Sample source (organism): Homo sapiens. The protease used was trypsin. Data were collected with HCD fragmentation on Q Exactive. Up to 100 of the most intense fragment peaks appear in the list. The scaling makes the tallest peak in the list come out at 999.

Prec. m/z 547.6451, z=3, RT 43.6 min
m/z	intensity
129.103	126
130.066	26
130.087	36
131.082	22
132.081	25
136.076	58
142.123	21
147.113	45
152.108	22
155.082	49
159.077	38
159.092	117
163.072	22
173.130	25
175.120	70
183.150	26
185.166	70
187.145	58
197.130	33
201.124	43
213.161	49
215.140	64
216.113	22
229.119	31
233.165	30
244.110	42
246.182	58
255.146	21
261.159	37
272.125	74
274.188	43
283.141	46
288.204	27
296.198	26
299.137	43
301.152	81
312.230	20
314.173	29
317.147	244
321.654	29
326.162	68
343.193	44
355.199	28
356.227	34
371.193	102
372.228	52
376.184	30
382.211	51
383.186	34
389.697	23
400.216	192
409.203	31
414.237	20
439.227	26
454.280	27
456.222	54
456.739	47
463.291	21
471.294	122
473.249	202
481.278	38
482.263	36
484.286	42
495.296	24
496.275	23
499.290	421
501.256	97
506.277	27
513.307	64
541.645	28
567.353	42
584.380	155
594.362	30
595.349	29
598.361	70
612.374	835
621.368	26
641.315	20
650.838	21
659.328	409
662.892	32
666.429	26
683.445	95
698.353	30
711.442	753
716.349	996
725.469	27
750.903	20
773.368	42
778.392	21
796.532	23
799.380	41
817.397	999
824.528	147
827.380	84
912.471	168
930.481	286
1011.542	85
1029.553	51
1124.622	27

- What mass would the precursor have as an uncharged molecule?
  From (m/z − 1.00728) × 3 we get 1639.913 Da.

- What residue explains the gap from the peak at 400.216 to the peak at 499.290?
  Between the peaks lies a gap of 99.074, matching valine (V), for which the residue mass is 99.068.

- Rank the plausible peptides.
  KGDVVIVLTGWRPGSG (almost certain, 99%)

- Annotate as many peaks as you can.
  131.082 internal-TG-CO, 155.082 internal-PG, 159.077 internal-TG, 159.092 immonium W, 163.072 y2, 185.166 internal-VI-CO, 187.145 internal-LT-CO, 197.130 internal-LT-H2O, 213.161 internal-VI, 215.140 internal-LT, 216.113 internal-GW-CO, 244.110 internal-GW, 272.125 internal-GDV, 283.141 b3-H2O, 299.137 y4-H2O, 301.152 b3, 312.230 internal-VVI, 314.173 internal-DVV, 317.147 y4, 321.654 y6-NH3++, 356.227 b7++, 371.193 internal-GDVV, 372.228 a4, 382.211 b4-H2O, 400.216 b4, 409.203 y8++, 456.222 y5-NH3, 456.739 y9-H2O++, 463.291 b9++, 471.294 a5, 473.249 y5, 481.278 b5-H2O, 482.263 b5-NH3, 499.290 b5, 501.256 internal-TGWR, 506.277 y10-H2O++, 541.645 precursor-H2O+++, 584.380 a6, 594.362 b6-H2O, 595.349 b6-NH3, 612.374 b6, 641.315 y6-H2O, 659.328 y6, 662.892 b12++, 683.445 a7, 711.442 b7, 716.349 y7, 796.532 a8, 799.380 y8-H2O, 817.397 y8, 824.528 b8, 912.471 y9-H2O, 930.481 y9, 1011.542 y10-H2O, 1029.553 y10, 1124.622 y11-H2O

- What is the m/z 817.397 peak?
  m/z 817.397 is due to y8, that is, the last 8 residues (TGWRPGSG), charge 1+.

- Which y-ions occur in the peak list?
  y2, y4, y5, y6, y7, y8, y9 and y10.

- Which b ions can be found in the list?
  b3, b4, b5, b6, b7, b8, b9 and b12.

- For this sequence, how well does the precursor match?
  Theoretical m/z = 547.6421, thus error = +5.4 ppm.